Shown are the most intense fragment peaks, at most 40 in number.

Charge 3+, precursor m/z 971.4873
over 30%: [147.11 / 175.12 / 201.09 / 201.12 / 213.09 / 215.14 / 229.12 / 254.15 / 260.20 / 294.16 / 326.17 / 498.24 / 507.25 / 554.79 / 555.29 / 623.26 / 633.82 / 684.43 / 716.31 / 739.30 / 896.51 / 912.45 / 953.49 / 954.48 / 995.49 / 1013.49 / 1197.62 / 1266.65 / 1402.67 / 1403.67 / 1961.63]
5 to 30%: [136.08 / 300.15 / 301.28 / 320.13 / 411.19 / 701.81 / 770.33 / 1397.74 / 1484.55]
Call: RPTDLDVDTLASLLSSN(deam)GC(cam)PDPDLVLK
Confidence: very likely
Modified residues: deamidation on N17 and carbamidomethylation on C19; Monoisotopic mass: 2911.4485 Da; Intensity explained: 61%; Bonds covered: 9 of 26; Precursor neutral mass: 2911.440 Da; Order taken from the database: R1-D8, L10-A11, S12-L13, S15-C19, P20-D21, P22-V25
Fragment ions:
147.11: y1
201.12: internal SL
213.09: internal PD
215.14: internal TL
229.12: internal DL
260.20: y2
326.17: internal PDL
498.24: b9-18^2
507.25: b9^2
554.79: b10-18^2
555.29: b10-18^2 isotope
633.82: b12-18^2
684.43: y6
896.51: y8
912.45: b8
995.49: b9-18
1013.49: b9
1197.62: b11
1266.65: b12-18
1397.74: b13
1402.67: y13
1403.67: y13 isotope

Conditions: organism=Homo sapiens. Sample conditions: clinical group: histologically normal; time: adult; material: monocytes; extract: basic reversed-phase peptide fractionation; method: basic reversed-phase fractionation, LTQ Orbitrap Elite; fraction: 24. Digested with trypsin. The peptide ions were fragmented by HCD.